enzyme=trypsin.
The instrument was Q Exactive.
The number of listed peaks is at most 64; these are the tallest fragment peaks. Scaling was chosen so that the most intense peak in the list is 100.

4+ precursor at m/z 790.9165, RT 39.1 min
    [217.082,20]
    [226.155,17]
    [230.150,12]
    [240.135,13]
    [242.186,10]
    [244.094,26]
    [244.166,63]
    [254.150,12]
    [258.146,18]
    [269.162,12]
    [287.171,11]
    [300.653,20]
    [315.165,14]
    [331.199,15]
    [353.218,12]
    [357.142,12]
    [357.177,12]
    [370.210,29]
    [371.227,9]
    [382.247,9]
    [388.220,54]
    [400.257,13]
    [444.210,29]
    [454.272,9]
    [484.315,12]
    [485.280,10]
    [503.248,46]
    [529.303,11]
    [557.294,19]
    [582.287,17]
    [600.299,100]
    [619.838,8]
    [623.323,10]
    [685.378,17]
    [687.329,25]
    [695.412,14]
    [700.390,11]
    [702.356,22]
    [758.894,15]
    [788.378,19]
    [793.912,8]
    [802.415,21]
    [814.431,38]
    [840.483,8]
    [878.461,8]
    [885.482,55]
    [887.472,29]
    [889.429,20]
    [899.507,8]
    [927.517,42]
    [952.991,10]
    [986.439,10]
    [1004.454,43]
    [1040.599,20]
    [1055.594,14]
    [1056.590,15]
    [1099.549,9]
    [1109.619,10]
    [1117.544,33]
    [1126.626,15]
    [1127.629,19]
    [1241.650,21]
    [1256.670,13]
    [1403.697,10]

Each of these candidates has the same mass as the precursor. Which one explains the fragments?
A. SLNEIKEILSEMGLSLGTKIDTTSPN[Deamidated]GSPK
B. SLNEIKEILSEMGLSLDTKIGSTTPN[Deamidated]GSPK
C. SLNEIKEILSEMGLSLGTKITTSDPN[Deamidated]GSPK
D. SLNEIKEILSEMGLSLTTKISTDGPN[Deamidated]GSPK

A.

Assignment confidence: confident, 99%
Interpreted peaks:
244.17,y(2)+
331.20,y(3)+
388.22,y(4)+
503.25,y(5)+
600.30,y(6)+
300.65,y(6)++
687.33,y(7)+
788.38,y(8)+
889.43,y(9)+
1004.45,y(10)+
1117.54,y(11)+
623.32,y(12)++
1403.70,y(14)+
702.36,y(14)++
758.89,y(15)++
802.42,y(16)++
887.47,y(18)++
952.99,y(19)++
315.17,b(3)+
444.21,b(4)+
557.29,b(5)+
814.43,b(7)+
927.52,b(8)+
1040.60,b(9)+
1127.63,b(10)+
1256.67,b(11)+
226.16,y(2)-H2O+
370.21,y(4)-H2O+
582.29,y(6)-H2O+
986.44,y(10)-H2O+
878.46,y(18)-H2O++
1109.62,b(10)-H2O+
619.84,b(11)-H2O++
287.17,a(3)+
529.30,a(5)+
217.08,internal SE
230.15,internal TK
240.14,internal KE-H2O
242.19,internal IK
244.09,internal NE
258.15,internal KE
353.22,internal EIK-H2O
357.14,internal SPN[Deamidated]G
357.18,internal LNE
371.23,internal EIK
400.26,internal LGTK
484.32,internal IKEI